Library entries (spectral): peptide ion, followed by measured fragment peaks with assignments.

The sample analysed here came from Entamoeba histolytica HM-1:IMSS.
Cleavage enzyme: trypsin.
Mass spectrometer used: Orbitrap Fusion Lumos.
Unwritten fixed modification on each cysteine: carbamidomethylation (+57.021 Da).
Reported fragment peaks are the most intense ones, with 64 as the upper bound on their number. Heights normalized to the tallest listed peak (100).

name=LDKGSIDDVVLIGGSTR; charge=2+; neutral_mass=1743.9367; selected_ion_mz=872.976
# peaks
x=1388.736 y=100 y14
x=1131.598 y=90 y11
x=477.241 y=83 y5
x=758.919 y=67 y15²⁺
x=703.409 y=54 y7
x=802.477 y=50 y8
x=1016.572 y=46 y10
x=1244.683 y=40 y12
x=1331.715 y=39 y13
x=901.545 y=38 y9
x=590.325 y=38 y6
x=244.129 y=27 internal-DK
x=501.267 y=26 b5
x=226.119 y=19
x=414.234 y=18 b4
x=614.350 y=17 b6
x=816.433 y=17 y16²⁺
x=863.970 y=17 precursor-H2O²⁺
x=729.376 y=14 b7
x=1042.539 y=14 b10
x=483.256 y=12 b5-H2O
x=1268.708 y=12 b12
x=1155.624 y=12 b11
x=844.403 y=12 b8
x=943.471 y=11 b9
x=175.119 y=11 y1
x=396.224 y=11 b4-H2O
x=357.213 y=10 b3
x=420.220 y=9 y4
x=596.340 y=8 b6-H2O
x=586.355 y=8 a6
x=339.202 y=7 b3-H2O
x=229.118 y=7 b2
x=616.294 y=6
x=244.213 y=6
x=201.123 y=6 a2
x=750.414 y=5 y15-H2O²⁺+i
x=386.240 y=5 a4
x=1370.725 y=5 y14-H2O
x=329.145 y=4
x=749.913 y=4 y15-H2O²⁺
x=715.362 y=4
x=301.150 y=4 internal-DKG
x=1516.826 y=4 y15
x=925.461 y=4 b9-H2O
x=460.216 y=4 y5-NH3
x=915.475 y=3 a9
x=186.123 y=3 internal-KG
x=218.150 y=3
x=455.262 y=3
x=814.430 y=3
x=832.434 y=3
x=473.273 y=3 a5
x=1024.529 y=3 b10-H2O
x=273.155 y=3 internal-KGS
x=568.345 y=3
x=388.182 y=3 internal-DKGS
x=276.167 y=3 y2
x=1313.704 y=3 y13-H2O
x=807.428 y=3 y16-H2O²⁺
x=821.924 y=3
x=799.418 y=3
x=283.140 y=3
x=1040.594 y=3
$$$$
Match probability: 0.99

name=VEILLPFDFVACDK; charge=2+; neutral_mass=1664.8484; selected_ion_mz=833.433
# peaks
x=1098.491 y=100 y9
x=229.118 y=64 b2
x=342.202 y=61 b3
x=455.287 y=26 b4
x=493.207 y=22 y4
x=1211.575 y=18 y10
x=227.176 y=18 internal-IL
x=201.123 y=14 a2
x=507.224 y=11 internal-PFDF
x=739.344 y=11 y6
x=356.218 y=10 internal-EIL
x=427.291 y=10 a4
x=360.155 y=10 internal-PFD
x=422.171 y=9 y3
x=1324.660 y=9 y11
x=549.750 y=8 y9²⁺
x=606.291 y=8 y10²⁺
x=854.370 y=8 y7
x=199.180 y=8 internal-IL-CO
x=592.274 y=7 y5
x=243.134 y=7 internal-EI
x=244.213 y=6
x=952.385 y=6
x=1001.436 y=6 y8
x=677.328 y=5 internal-PFDFVA
x=326.244 y=5
x=479.229 y=5
x=469.302 y=5 internal-EILL
x=410.265 y=5
x=300.203 y=5
x=213.160 y=4
x=297.181 y=4
x=185.165 y=3
x=1080.482 y=3 y9-H2O
x=340.260 y=3 internal-ILL
x=338.208 y=3 internal-EIL-H2O
x=578.304 y=3
x=215.139 y=3 internal-EI-CO
x=1437.745 y=3 y12
x=540.375 y=3 a5
x=262.140 y=3 y2
x=837.354 y=3
x=523.350 y=3
x=217.133 y=2 internal-PF-CO
x=218.150 y=2
x=568.370 y=2 b5
x=1250.621 y=2
x=649.336 y=2
x=245.129 y=2 internal-PF
x=314.208 y=2 a3
x=719.372 y=2 y12²⁺
x=228.098 y=2
x=362.171 y=1 internal-DFV
x=211.144 y=1 internal-LP
x=183.113 y=1
x=200.139 y=1
x=159.092 y=1
x=871.426 y=1
x=263.103 y=1 internal-FD
x=171.077 y=1
x=347.102 y=1 internal-ACD
x=970.400 y=1
x=738.327 y=1
x=246.108 y=1
$$$$
Match probability: 0.99

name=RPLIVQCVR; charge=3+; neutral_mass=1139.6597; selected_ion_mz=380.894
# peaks
x=480.329 y=100 b4
x=562.276 y=84 y4
x=367.245 y=74 b3
x=452.335 y=57 a4
x=434.218 y=48 y3
x=577.312 y=41
x=175.119 y=35 y1
x=157.133 y=32
x=545.250 y=31 y4-NH3
x=661.343 y=30 y5
x=566.366 y=22
x=579.398 y=19 b5
x=120.081 y=18
x=129.102 y=17
x=332.213 y=16
x=649.329 y=16
x=464.228 y=15
x=136.076 y=15
x=147.113 y=14
x=551.402 y=13 a5
x=244.213 y=13
x=403.229 y=13
x=566.294 y=11
x=274.187 y=11 y2
x=663.419 y=11
x=254.161 y=10 b2
x=197.129 y=10
x=333.188 y=10
x=185.129 y=10
x=169.134 y=10
x=195.113 y=9
x=339.250 y=8 a3
x=130.086 y=8
x=660.374 y=8
x=272.071 y=8
x=232.111 y=7 internal-CV-CO
x=219.113 y=7
x=272.636 y=7
x=323.208 y=7
x=283.687 y=7
x=244.165 y=6
x=544.266 y=6 y4-H2O
x=158.093 y=6 y1-NH3
x=126.055 y=6
x=247.108 y=6
x=157.109 y=5 y1-H2O
x=349.234 y=5 b3-H2O
x=199.181 y=5
x=325.169 y=5
x=626.307 y=5
x=644.319 y=5 y5-NH3
x=417.191 y=4 y3-NH3
x=623.312 y=4
x=133.043 y=4 imm(C(cam))
x=226.155 y=4
x=228.135 y=4 internal-VQ
x=257.162 y=4 y2-NH3
x=234.142 y=4
x=129.066 y=4
x=167.118 y=3
x=469.314 y=3
x=260.106 y=3 internal-CV
x=300.203 y=3
x=289.096 y=3 internal-QC
$$$$
Match probability: 0.99